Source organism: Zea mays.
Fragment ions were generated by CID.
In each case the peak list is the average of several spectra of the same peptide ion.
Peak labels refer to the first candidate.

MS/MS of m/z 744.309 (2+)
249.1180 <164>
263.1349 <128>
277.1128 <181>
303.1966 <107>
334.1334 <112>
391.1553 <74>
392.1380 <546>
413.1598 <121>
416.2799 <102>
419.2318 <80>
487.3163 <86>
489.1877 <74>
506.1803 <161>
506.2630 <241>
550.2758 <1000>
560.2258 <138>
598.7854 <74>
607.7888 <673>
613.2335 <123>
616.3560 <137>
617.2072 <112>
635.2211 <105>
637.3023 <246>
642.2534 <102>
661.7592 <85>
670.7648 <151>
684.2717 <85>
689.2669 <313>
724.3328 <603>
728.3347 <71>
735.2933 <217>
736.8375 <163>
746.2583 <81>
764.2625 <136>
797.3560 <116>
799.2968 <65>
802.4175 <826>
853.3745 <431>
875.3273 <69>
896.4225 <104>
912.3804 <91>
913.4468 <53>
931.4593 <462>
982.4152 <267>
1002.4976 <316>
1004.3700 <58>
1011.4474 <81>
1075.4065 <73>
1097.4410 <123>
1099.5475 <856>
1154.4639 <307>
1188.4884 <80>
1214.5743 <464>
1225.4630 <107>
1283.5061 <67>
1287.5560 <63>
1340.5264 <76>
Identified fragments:
y2+: 263.1349
b3+: 334.1334
b4+: 391.1553
y3+: 419.2318
b5+: 506.1803
y4+: 506.2630
b11++: 613.2335
b6-H2O+: 617.2072
b6+: 635.2211
y5+: 637.3023
y11++: 642.2534
b12++: 661.7592
y12++: 670.7648
y6+: 724.3328
p-H2O++: 735.2933
b7-H2O+: 746.2583
b7+: 764.2625
y7+: 853.3745
y8+: 982.4152
y9+: 1097.4410
y10+: 1154.4639
b11+: 1225.4630
y11+: 1283.5061
y12+: 1340.5264
Assignment: FGEGDEESMSRPF
How sure: high
Runners-up: none in contention
Modifications: none | Share of listed intensity explained: 35% | Order not fixed by the main ion series: none